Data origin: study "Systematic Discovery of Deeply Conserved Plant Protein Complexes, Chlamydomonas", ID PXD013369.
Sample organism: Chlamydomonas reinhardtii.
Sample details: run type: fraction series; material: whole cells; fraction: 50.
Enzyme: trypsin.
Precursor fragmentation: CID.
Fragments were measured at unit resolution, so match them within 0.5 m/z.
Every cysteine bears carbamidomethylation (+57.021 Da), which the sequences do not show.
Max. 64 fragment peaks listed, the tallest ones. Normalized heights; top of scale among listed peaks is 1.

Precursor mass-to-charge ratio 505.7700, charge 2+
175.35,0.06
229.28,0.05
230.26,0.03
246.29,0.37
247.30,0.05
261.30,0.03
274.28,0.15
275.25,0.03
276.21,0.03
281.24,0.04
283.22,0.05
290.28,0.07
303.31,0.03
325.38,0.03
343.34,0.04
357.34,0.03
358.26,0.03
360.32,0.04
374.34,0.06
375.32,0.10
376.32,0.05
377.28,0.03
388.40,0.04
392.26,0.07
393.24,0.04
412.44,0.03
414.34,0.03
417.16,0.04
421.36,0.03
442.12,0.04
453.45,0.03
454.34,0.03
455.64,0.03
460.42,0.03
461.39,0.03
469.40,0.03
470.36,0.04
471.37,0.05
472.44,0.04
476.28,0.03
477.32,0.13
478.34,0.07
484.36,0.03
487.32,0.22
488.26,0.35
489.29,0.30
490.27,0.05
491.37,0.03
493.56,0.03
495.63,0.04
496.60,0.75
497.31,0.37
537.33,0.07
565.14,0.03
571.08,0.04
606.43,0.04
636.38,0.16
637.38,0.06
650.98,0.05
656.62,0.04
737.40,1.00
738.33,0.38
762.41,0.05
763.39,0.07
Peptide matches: {"CITFTGIAK": "strong, 85%", "another sequence or form": "very weak, 15%"}
Elemental formula: C45H75N11O13S; Calculated mass: 1009.5267 Da; Explained intensity: 52%; Bonds covered: 3 of 8; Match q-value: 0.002; Measured neutral mass: 1009.525 Da
Peak annotations: 246.29 -> a2, 274.28 -> b2, 375.32 -> b3, 471.37 -> y5-H2O, 489.29 -> y5, 490.27 -> y5 13C, 496.60 -> precursor-H2O++, 636.38 -> y6, 637.38 -> y6 13C, 737.40 -> y7, 738.33 -> y7 13C